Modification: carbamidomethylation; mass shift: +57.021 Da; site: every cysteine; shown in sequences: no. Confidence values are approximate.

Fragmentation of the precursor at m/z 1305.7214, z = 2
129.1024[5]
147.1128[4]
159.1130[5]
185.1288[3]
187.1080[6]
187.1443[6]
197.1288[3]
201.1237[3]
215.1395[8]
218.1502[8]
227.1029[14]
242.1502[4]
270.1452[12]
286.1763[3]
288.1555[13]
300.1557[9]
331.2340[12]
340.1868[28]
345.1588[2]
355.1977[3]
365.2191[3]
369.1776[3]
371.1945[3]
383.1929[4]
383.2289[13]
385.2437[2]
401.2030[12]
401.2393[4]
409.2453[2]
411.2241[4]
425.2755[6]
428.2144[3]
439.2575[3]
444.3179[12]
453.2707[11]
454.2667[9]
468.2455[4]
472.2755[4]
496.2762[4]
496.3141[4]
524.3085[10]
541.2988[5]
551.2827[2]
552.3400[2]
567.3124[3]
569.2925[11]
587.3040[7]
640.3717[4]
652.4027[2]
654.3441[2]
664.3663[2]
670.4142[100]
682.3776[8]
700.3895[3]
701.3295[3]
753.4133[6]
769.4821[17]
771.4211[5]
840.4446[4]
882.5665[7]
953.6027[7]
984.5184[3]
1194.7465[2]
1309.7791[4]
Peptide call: SVTLADLASVNMVDQLALVPELLAK - confident
Modified residues: none | Elemental formula: C116H200N28O37S | Theoretical neutral mass: 2609.4350 Da | Order not shown by the fragments: S1-V2, S9-V13, Q15-L16, P20-E21
Fragment annotation: 147.11 [y1], 218.15 [y2], 331.23 [y3], 444.32 [y4], 670.41 [y6], 769.48 [y7], 882.57 [y8], 953.60 [y9], 1194.75 [y11], 1309.78 [y12], 187.11 [b2], 288.16 [b3], 401.24 [b4], 472.28 [b5], 587.30 [b6], 700.39 [b7], 771.42 [b8], 129.10 [y1-H2O], 201.12 [y2-NH3], 652.40 [y6-H2O], 270.15 [b3-H2O], 383.23 [b4-H2O], 454.27 [b5-H2O], 569.29 [b6-H2O], 682.38 [b7-H2O], 753.41 [b8-H2O], 840.44 [b9-H2O], 159.11 [a2], 185.13 [int(LA)], 187.14 [int(TL-CO)], 197.13 [int(VP)], 215.14 [int(TL)], 227.10 [int(PE)], 242.15 [int(QL)], 286.18 [int(TLA)], 300.16 [int(LAD)], 340.19 [int(PEL)], 345.16 [int(VNM)], 371.19 [int(ADLA)], 385.24 [int(VTLA)], 401.20 [int(TLAD)], 428.21 [int(DQLA)], 439.26 [int(LVPE)], 453.27 [int(PELL)], 524.31 [int(PELLA)]

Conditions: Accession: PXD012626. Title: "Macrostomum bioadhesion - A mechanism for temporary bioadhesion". Sample: Macrostomum lignano. Sample details: strain: DV1. Peptides were produced with trypsin as the protease. How were the spectra acquired? On Q Exactive, using HCD.